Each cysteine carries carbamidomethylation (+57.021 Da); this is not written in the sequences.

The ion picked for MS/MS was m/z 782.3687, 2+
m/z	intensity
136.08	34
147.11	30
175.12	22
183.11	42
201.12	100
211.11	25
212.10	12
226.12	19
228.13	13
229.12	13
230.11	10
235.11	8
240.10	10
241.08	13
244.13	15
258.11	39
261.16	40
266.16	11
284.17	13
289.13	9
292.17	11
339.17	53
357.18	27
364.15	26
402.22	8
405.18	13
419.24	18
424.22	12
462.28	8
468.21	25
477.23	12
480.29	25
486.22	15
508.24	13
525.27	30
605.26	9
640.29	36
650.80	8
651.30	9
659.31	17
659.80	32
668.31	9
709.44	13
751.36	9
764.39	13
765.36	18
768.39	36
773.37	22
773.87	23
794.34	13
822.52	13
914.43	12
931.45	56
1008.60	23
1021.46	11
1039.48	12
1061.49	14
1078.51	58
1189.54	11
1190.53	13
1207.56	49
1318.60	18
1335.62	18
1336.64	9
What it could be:
1. EVQEFYKDTYNK (confident, 99%)
Modified residues: none
Calculated monoisotopic mass: 1562.7253 Da
Intensity explained: 72%
Backbone bonds with an ion: 10 of 11
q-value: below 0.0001
Taxon: Homo sapiens
Observed mass: 1562.723 Da
Order not shown by the fragments: E1-V2
Peak labels:
136.08	34	immonium Y
147.11	30	y1+
175.12	22	unknown
183.11	42	unknown
201.12	100	a2+
211.11	25	b2-H2O+
212.10	12	unknown
226.12	19	unknown
228.13	13	internal VQ
229.12	13	b2+
230.11	10	internal QE-CO
235.11	8	unknown
240.10	10	internal QE-H2O
241.08	13	unknown
244.13	15	y2-NH3+
258.11	39	internal QE
261.16	40	y2+
266.16	11	unknown
284.17	13	unknown
289.13	9	unknown
292.17	11	internal YK
339.17	53	b3-H2O+
357.18	27	b3+
364.15	26	unknown
402.22	8	unknown
405.18	13	internal QEF
419.24	18	unknown
424.22	12	y3+
462.28	8	unknown
468.21	25	b4-H2O+
477.23	12	unknown
480.29	25	unknown
486.22	15	b4+
508.24	13	y4-NH3+
525.27	30	y4+
605.26	9	unknown
640.29	36	y5+
650.80	8	unknown
651.30	9	unknown
659.31	17	y10-H2O++
659.80	32	y10-NH3++
668.31	9	y10++
709.44	13	unknown
751.36	9	y6-NH3+
764.39	13	unknown
765.36	18	unknown
768.39	36	y6+
773.37	22	precursor-H2O++
773.87	23	precursor-H2O++ 13C
794.34	13	unknown
822.52	13	unknown
914.43	12	y7-NH3+
931.45	56	y7+
1008.60	23	unknown
1021.46	11	b8-H2O+
1039.48	12	b8+
1061.49	14	y8-NH3+
1078.51	58	y8+
1189.54	11	y9-H2O+
1190.53	13	y9-NH3+
1207.56	49	y9+
1318.60	18	y10-NH3+
1335.62	18	y10+
1336.64	9	unknown

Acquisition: Species of origin: Homo sapiens. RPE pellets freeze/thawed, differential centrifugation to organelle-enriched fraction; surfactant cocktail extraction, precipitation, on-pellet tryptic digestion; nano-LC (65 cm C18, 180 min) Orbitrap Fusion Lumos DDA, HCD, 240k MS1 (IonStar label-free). Recorded for this sample: material: retinal pigment epithelium, organelle-enriched fraction; clinical group: no AMD (Minnesota Grading System stage 1). Digestion: trypsin. Data were collected on Orbitrap Fusion Lumos.